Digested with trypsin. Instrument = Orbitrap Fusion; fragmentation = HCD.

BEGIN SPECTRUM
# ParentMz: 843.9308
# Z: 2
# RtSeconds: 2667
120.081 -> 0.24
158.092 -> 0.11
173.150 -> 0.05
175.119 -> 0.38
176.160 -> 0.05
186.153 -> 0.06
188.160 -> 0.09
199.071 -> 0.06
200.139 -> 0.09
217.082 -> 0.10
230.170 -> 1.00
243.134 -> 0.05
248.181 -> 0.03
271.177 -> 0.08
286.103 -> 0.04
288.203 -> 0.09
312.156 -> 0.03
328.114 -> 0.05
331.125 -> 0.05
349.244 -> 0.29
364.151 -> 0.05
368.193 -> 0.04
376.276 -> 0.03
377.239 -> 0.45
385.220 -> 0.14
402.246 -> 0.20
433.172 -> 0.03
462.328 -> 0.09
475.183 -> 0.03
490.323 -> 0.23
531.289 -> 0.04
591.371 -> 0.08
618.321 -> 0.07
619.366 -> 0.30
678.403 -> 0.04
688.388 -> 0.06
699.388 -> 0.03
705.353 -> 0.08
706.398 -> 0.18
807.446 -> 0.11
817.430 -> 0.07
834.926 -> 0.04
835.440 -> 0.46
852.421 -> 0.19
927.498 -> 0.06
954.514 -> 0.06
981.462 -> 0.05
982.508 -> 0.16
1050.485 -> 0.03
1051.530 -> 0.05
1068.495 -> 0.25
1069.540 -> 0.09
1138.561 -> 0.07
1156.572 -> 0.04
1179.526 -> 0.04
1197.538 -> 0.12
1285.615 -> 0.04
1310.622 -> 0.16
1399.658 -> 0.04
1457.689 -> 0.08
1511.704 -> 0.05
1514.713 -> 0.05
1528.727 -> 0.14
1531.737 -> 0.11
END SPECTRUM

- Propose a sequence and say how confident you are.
  #1 (+229.16)-FLESEFSSENLR (prob. 99%)

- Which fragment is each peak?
  230.170 = whole tag | 835.440 = b5 | 377.239 = b1 | 175.119 = y1 | 619.366 = b3 | 349.244 = a1 | 1068.495 = y9 | 120.081 = immonium F | 490.323 = b2 | 402.246 = y3 | 852.421 = y7 | 706.398 = b4 | 1310.622 = y11 | 982.508 = b6 | 385.220 = y3-NH3 | 1197.538 = y10 | 807.446 = a5 | 158.092 = y1-NH3 | 217.082 = internal ES | 288.203 = y2 | 1069.540 = b7 | 462.328 = a2 | 271.177 = y2-NH3 | 705.353 = y6 | 591.371 = a3 | 618.321 = y5 | 817.430 = b5-H2O | 1138.561 = b8-H2O | 199.071 = internal ES-H2O | 954.514 = a6 | 688.388 = b4-H2O | 331.125 = internal SEN | 981.462 = y8 | 243.134 = internal LE | 1051.530 = b7-H2O | 364.151 = internal SEF | 531.289 = y4 | 1285.615 = b9 | 1179.526 = y10-H2O | 834.926 = prec-H2O++ | 1156.572 = b8 | 1399.658 = b10 | 678.403 = a4 | 1050.485 = y9-H2O

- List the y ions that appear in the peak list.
  y1, y2, y3, y4, y5, y6, y7, y8, y9, y10 and y11.

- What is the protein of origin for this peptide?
  Regulator of G-protein signaling 7 (Rgs7, P49803), residues 350 to 361 (not unique: other genes encoding it, 1).